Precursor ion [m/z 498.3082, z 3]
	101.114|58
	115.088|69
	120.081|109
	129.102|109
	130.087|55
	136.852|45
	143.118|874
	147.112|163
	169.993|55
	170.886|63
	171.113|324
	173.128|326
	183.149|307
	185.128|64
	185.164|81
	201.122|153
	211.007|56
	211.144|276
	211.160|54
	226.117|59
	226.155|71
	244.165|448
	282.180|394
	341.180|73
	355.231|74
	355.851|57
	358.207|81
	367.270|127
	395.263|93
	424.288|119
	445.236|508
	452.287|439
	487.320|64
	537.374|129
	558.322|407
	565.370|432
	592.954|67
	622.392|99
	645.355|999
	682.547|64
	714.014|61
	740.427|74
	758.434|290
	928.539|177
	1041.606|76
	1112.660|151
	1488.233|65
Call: AVPLALGILSISNPK - almost certain
Mods: none; Formula: C69H121N17O19; Error: +0.2 ppm; Intensity explained: 86%; Backbone bonds with an ion: 12 of 14; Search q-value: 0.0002; Order taken from the database: A1-V2, P3-L4
Annotation: 645.355 y6 | 143.118 a2 | 445.236 y4 | 244.165 y2 | 452.287 b5 | 565.370 b6 | 558.322 y5 | 282.180 int. PLA | 173.128 int. LS-CO | 171.113 b2 | 183.149 int. PL-CO | 758.434 y7 | 211.144 int. PL | 928.539 y9 | 147.112 y1 | 201.122 int. LS | 1112.660 y11 | 537.374 a6 | 424.288 a5 | 129.102 y1-H2O | 622.392 b7 | 395.263 int. PLAL | 358.207 y3 | 355.231 int. LALG | 740.427 y7-H2O | 341.180 y3-NH3 | 226.155 y2-H2O | 185.128 int. LA | 130.087 y1-NH3

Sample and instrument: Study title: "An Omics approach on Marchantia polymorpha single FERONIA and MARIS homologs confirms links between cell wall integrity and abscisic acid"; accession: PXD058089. Sample source (organism): Marchantia polymorpha. Digestion protease: trypsin. MS2 spectra: HCD, acquired on Q Exactive Plus.